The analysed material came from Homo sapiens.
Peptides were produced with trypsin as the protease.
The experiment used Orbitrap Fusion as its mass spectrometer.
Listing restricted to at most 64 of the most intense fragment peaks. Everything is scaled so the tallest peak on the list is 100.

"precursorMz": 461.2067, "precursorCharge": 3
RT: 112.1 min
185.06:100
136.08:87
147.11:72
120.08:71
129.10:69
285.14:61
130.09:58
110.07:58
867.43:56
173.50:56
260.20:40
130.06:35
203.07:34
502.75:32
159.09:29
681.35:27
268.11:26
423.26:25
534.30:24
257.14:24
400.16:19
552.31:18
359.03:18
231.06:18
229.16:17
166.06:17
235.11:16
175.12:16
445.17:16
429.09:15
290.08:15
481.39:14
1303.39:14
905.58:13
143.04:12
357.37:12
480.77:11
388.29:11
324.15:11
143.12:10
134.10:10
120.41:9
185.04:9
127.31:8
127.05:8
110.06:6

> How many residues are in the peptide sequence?
10 residues long.

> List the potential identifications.
DDFHWEEYLK
Confidence: near certain

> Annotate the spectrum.
136.08 [imm Y], 147.11 [y1], 120.08 [imm F], 129.10 [y1-H2O], 285.14 [internal FH], 130.09 [y1-NH3], 110.07 [imm H], 867.43 [y6], 260.20 [y2], 203.07 [a2], 502.75 [y7++], 159.09 [imm W], 681.35 [y5], 423.26 [y3], 534.30 [y4-H2O], 257.14 [internal FH-CO], 400.16 [internal DFH], 552.31 [y4], 231.06 [b2], 445.17 [internal WEE], 324.15 [internal HW]